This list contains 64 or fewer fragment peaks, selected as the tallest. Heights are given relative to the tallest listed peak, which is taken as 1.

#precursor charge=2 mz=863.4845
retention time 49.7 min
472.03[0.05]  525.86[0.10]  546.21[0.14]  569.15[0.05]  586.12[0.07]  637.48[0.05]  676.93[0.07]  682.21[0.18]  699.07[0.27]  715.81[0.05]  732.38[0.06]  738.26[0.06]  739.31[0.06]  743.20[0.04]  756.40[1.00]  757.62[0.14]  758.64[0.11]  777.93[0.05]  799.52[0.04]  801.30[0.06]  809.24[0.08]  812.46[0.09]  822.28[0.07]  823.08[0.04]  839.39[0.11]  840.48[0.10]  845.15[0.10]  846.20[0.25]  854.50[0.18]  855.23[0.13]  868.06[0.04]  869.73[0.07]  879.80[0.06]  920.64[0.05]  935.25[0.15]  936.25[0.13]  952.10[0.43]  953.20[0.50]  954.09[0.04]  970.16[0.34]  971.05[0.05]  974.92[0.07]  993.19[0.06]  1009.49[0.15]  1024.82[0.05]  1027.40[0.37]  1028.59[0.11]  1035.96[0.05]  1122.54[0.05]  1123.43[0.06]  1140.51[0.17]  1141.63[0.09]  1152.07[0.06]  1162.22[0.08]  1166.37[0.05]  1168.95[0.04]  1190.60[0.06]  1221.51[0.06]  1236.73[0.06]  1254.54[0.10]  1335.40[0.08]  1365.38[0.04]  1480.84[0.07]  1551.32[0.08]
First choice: IMNINLGTLPIGQWR
Match confidence: secure
PTMs: none
Molecular formula: C78H128N22O20S
Calculated monoisotopic mass: 1724.9396 Da
Explained intensity: 47%
Bond coverage: 5 of 14
From protein: Pseudouridine synthase (C8U37_11830, A0A2T5IEI8)
Location: 200-214
Precursor neutral mass: 1724.954 Da
Peak identities: 546.21 [y4], 569.15 [b5-NH3], 586.12 [b5], 682.21 [b6-NH3], 699.07 [b6], 756.40 [y6 or b7], 839.39 [b8-H2O], 854.50 [precursor-H2O 2+], 855.23 [precursor-NH3 2+], 970.16 [y8], 971.05 [y8 13C], 1009.49 [y9-H2O], 1027.40 [y9], 1028.59 [y9 13C], 1122.54 [y10-H2O], 1123.43 [y10-NH3], 1140.51 [y10], 1141.63 [y10 13C], 1254.54 [y11]

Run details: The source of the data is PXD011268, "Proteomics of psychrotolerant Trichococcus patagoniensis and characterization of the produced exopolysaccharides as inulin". Sample origin: Trichococcus patagoniensis. Recorded for this sample: strain: DSM 18806T; material: cells; treatment: growth at 30 °C; extract: French press lysate, in-gel tryptic digest; fraction: gel slice c. Protease for the digest: trypsin. Acquired on LTQ Orbitrap with CID. Fragment masses are of low resolution, good to about 0.5 m/z.